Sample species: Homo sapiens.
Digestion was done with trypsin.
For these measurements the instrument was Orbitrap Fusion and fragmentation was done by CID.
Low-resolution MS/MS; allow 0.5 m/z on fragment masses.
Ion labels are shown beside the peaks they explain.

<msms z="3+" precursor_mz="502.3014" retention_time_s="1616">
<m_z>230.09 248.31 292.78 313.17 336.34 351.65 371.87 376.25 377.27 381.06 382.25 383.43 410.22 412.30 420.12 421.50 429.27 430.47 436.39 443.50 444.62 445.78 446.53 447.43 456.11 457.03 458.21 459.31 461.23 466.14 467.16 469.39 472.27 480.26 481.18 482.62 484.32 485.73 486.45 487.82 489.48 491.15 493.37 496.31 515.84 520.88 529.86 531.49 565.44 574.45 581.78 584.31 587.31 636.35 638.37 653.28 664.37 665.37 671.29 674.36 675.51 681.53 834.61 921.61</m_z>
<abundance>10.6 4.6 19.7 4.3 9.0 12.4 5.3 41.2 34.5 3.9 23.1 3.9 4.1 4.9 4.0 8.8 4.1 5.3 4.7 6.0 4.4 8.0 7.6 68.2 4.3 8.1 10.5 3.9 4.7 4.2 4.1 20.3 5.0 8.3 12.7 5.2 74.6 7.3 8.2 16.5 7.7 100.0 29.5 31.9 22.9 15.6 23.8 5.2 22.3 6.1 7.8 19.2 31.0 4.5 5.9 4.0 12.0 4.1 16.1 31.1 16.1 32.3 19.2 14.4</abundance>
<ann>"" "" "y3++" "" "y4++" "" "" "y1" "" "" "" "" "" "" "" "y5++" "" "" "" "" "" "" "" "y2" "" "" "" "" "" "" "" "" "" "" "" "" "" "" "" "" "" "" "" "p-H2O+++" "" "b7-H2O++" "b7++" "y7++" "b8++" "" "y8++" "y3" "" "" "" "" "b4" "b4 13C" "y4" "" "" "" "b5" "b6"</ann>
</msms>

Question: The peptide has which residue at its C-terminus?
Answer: K = lysine.

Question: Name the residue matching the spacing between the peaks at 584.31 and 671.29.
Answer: The interval measures 86.98 and matches serine (S), residue mass 87.03.

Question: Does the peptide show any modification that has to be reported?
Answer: Yes, it carries a TMT 6/10/11-plex tag on the N-terminus, acetylation on K5 and a TMT 6/10/11-plex tag on K9.

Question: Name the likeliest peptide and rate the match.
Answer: (tmt)-ITGYK(ac)SHAK(tmt) [near certain, 99%]

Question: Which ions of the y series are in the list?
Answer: y1, y2, y3, y4, y5, y7 and y8.

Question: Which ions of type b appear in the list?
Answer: b4, b5, b6, b7 and b8.

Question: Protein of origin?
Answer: RNA cytosine C(5)-methyltransferase NSUN2 (NSUN2, Q08J23), residues 80 to 88.